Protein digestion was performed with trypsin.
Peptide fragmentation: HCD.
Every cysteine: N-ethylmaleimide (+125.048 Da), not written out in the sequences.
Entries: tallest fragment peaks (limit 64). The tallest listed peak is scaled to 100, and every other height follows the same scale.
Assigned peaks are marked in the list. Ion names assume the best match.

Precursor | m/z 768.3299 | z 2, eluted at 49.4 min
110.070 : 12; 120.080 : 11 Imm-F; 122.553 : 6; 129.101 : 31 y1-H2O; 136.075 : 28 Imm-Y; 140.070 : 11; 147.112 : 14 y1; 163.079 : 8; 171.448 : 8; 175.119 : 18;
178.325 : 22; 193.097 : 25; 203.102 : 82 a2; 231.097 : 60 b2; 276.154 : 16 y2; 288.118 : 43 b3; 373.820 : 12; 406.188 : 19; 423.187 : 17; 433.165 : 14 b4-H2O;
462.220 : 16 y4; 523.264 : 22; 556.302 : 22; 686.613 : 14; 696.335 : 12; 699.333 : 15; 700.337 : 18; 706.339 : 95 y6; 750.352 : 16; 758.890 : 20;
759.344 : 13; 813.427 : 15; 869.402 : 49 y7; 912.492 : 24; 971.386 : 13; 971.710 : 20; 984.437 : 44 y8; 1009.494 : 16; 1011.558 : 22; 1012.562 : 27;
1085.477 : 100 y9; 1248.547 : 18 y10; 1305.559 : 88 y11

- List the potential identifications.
  TEGYTDYPFADEK
P(correct): 0.99
Could also be: none

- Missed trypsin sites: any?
  The peptide contains none.

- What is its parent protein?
  NADPH2 dehydrogenase (Rt10032_c04g1848, A0A511KBU5, Rhodotorula toruloides), residues 368 to 380; number of other genes with the same peptide: 2.

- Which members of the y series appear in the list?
  y1, y2, y4, y6, y7, y8, y9, y10 and y11.

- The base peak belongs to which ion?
  The m/z 1085.477 peak is y9, meaning the last 9 residues (TDYPFADEK), charge 1+.